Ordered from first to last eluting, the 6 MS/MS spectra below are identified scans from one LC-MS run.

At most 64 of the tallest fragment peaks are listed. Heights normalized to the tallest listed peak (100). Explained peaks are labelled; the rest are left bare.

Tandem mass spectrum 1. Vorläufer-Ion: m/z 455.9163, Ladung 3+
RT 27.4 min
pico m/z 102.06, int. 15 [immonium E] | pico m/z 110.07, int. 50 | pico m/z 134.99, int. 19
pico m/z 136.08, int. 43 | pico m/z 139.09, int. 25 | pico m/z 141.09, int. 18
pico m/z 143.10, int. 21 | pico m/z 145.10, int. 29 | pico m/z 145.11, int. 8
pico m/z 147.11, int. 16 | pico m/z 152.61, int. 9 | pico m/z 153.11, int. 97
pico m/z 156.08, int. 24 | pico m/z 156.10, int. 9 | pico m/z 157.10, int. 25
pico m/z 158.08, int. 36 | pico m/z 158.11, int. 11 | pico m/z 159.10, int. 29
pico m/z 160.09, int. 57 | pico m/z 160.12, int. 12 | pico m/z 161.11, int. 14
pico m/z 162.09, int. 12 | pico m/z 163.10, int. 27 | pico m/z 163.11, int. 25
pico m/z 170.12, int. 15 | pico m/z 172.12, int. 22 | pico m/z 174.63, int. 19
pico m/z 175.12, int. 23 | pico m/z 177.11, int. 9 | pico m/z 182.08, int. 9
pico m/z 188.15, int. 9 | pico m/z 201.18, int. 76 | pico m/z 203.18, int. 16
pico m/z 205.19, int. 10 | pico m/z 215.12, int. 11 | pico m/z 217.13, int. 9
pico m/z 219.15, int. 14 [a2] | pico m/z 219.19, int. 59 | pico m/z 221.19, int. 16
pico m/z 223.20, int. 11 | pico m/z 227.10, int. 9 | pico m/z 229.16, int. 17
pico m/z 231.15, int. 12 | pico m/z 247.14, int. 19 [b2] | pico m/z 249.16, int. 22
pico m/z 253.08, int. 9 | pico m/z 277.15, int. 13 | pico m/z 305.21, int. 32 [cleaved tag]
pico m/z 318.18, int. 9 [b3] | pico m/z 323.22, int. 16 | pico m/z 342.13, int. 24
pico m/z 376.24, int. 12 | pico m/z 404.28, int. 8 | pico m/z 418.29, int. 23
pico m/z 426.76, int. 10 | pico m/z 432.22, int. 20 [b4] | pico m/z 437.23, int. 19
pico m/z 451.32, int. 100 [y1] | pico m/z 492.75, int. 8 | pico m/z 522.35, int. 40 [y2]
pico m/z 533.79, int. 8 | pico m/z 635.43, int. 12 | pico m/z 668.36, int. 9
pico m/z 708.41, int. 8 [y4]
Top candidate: VFANPEDAAK[+304.2054] - fairly confident, 85% / another sequence or form - doubtful, 15%

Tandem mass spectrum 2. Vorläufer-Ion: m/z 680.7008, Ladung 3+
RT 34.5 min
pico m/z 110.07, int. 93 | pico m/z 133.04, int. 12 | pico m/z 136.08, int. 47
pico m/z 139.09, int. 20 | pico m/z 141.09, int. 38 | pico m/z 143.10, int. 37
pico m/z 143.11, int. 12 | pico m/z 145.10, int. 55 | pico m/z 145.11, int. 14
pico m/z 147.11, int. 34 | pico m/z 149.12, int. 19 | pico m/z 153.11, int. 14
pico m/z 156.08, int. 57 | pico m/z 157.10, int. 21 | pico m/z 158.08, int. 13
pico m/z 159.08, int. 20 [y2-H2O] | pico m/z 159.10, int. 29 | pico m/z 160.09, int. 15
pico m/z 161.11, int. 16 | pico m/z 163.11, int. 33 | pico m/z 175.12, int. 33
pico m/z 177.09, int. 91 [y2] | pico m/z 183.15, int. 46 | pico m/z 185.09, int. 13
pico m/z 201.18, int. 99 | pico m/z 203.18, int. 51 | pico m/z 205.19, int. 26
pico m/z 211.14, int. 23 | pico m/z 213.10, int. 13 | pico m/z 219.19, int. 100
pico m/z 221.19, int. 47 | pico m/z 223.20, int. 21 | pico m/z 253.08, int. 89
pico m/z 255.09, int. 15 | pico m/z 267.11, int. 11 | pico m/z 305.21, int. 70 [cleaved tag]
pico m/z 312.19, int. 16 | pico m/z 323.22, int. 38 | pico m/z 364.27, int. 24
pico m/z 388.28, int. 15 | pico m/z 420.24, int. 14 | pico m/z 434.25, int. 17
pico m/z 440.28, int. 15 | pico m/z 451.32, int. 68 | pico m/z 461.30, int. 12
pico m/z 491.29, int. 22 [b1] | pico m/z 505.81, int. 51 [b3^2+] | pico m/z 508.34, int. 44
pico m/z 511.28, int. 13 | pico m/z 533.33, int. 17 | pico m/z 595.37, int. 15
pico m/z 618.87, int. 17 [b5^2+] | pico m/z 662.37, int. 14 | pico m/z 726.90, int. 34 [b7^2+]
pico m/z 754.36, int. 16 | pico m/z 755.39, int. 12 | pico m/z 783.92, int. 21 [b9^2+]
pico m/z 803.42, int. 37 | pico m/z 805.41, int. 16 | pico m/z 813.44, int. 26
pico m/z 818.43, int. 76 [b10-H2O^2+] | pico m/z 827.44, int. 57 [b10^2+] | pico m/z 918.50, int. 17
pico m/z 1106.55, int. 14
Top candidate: [+304.2054]-WSK[+304.2054]PETDGGSPITG - confident, 99%

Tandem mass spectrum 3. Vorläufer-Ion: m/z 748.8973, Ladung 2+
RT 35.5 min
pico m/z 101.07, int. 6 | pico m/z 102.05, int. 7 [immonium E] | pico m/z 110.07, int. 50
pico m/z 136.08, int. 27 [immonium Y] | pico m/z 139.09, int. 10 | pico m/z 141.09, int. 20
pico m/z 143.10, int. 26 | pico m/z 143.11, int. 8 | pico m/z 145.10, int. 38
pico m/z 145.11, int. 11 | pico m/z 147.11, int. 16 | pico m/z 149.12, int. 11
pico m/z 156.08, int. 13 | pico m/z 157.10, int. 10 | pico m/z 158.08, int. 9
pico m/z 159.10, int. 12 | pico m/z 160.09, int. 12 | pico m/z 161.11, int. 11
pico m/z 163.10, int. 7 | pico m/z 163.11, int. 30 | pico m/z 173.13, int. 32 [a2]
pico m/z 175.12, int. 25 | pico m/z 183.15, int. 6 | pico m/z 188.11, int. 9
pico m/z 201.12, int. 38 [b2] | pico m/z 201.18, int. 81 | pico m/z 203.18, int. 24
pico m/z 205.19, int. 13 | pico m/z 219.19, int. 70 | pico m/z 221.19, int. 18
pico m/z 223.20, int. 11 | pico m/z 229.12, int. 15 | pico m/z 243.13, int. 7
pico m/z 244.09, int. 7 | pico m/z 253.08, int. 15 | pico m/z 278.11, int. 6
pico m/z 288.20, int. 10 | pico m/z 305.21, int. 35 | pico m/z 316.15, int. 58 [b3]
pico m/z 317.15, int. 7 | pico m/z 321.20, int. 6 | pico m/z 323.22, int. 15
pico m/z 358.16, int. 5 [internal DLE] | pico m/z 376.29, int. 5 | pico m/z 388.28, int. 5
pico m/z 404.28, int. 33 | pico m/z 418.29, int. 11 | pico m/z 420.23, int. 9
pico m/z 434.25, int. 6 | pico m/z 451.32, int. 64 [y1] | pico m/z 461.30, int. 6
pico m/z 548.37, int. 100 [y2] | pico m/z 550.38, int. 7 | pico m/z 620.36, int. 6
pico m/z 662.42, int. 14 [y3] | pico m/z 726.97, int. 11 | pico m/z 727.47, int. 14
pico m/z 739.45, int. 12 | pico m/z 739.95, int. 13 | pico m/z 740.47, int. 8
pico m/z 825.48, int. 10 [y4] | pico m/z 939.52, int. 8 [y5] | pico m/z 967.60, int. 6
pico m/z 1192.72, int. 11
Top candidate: SLDLENYNPK[+304.2054] - confident, 99%

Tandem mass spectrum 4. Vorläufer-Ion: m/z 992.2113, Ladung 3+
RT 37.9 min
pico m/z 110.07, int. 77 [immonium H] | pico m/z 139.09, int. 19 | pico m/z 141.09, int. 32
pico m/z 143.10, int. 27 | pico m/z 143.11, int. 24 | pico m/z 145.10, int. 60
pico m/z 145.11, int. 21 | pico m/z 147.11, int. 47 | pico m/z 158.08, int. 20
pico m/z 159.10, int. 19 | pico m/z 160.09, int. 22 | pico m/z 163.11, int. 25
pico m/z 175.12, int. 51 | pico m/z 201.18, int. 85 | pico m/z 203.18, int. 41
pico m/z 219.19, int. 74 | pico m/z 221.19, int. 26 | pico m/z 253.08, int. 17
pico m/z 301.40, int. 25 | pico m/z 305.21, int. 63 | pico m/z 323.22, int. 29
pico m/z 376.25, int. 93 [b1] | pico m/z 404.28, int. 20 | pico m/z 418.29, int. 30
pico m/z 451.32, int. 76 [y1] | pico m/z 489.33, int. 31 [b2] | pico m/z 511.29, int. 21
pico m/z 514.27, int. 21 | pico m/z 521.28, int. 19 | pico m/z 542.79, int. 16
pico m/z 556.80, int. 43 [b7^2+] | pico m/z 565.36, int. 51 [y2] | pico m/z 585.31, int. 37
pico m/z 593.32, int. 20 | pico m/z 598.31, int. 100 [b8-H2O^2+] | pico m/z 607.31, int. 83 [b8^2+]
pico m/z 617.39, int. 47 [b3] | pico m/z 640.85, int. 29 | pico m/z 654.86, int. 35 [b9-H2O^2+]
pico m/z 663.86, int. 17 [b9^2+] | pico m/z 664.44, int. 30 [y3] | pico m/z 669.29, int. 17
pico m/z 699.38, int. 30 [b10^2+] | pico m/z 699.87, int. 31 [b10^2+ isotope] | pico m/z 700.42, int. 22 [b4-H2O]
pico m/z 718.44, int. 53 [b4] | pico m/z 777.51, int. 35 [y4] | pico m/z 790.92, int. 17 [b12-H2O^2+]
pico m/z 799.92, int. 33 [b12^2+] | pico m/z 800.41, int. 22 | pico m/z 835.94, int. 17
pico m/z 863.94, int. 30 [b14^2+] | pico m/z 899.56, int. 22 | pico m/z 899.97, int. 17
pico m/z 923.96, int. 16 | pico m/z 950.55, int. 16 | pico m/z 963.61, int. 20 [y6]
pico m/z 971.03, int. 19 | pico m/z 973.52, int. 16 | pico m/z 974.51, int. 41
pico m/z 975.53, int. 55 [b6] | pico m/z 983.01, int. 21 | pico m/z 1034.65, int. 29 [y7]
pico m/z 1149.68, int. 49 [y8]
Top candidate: [+304.2054]-AIQTPC[+57.0215]HTIASNAGVN[+0.9840]ASVIVNK[+304.2054] - fairly confident, 85% / another sequence or form - doubtful, 15%

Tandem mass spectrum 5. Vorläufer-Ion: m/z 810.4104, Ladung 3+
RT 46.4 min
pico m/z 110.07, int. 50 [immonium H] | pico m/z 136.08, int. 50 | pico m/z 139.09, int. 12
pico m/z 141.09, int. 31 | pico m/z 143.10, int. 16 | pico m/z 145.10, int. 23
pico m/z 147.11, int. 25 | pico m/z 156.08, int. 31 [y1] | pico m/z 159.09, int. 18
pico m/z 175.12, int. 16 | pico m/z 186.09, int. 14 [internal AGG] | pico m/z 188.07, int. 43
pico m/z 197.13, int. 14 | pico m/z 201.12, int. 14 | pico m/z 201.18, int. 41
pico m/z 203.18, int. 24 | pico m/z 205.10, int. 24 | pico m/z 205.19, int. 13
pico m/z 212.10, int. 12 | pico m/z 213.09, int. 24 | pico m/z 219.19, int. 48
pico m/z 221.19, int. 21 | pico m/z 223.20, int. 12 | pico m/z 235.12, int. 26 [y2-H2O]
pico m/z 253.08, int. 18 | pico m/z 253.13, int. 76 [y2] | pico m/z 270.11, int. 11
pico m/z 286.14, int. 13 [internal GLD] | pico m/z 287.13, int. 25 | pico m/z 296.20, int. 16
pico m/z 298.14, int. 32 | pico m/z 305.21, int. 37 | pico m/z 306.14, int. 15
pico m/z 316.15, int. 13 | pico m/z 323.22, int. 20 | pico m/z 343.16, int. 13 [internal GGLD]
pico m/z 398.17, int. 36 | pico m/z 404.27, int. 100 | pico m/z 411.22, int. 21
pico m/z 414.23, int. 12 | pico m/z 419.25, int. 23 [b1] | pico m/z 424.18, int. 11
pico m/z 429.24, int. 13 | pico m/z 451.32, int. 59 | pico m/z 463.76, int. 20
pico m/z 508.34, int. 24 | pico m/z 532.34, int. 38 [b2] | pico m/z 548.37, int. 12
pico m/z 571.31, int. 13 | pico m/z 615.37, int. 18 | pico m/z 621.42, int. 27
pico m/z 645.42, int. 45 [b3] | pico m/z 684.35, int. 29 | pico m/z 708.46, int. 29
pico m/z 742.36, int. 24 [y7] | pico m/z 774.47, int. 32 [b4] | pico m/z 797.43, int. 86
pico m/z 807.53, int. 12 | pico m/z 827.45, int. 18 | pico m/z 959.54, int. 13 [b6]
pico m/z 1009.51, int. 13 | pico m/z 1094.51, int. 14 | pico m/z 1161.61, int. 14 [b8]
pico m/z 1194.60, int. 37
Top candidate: [+304.2054]-NLIEGQSDAGGLDIGSVM[+15.9949]VPH - fairly confident, 90%

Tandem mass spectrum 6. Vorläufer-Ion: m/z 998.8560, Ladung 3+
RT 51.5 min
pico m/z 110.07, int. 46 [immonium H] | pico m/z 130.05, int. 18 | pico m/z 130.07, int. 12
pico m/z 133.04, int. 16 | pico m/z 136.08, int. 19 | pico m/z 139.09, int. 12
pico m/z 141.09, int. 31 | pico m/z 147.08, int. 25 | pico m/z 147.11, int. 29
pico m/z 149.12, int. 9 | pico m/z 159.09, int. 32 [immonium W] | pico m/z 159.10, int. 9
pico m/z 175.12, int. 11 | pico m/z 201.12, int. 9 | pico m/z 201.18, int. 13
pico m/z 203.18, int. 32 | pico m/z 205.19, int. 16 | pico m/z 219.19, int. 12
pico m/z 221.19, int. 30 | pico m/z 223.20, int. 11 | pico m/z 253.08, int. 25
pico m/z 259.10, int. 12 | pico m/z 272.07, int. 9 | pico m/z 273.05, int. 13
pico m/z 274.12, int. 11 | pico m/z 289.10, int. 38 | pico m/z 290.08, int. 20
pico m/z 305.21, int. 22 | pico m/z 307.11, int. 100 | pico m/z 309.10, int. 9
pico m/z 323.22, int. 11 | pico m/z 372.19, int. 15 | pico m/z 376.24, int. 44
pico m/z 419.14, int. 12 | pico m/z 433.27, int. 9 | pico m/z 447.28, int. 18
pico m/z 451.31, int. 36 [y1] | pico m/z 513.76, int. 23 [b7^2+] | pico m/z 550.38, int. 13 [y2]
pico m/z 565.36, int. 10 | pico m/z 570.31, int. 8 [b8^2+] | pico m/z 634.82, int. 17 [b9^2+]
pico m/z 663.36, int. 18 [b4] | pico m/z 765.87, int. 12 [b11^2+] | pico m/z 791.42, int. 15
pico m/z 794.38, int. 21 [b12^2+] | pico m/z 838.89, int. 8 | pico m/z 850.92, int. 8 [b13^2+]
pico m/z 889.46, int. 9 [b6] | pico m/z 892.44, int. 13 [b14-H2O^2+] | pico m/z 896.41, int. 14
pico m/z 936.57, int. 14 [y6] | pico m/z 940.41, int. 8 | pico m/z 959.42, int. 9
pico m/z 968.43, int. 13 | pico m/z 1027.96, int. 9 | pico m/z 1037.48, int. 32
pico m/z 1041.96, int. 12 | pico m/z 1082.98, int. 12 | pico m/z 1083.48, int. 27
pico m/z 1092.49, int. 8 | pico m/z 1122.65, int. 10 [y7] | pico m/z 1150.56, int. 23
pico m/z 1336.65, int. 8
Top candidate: [+304.2054]-SAAEPEHLEFDGLTAWGETVVK[+304.2054] - confident, 99%

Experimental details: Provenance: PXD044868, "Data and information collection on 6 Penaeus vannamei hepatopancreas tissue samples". In terms of species, the sample is from Penaeus vannamei. The sample: material: hepatopancreas; treatment: white spot syndrome virus infection; time: 12 h post infection. Proteolysis: trypsin. The instrument used was Q Exactive HF.